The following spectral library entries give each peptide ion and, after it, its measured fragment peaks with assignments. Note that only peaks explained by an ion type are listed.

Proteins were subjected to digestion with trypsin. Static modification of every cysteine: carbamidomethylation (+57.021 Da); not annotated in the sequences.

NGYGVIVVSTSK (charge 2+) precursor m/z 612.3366
216.139 23 y2-18
234.150 47 y2
317.127 26 b3-18
318.105 34 b3-17
335.143 100 b3
335.202 55 y3
369.257 53 int(GVIV)
374.148 26 b4-18
375.136 36 b4-17
392.164 23 b4
422.231 63 y4
521.286 45 y5
620.360 60 y6
733.454 55 y7
832.509 26 y8
889.493 29 b9
889.534 92 y9
1052.614 28 y10
Match confidence: confident, 99%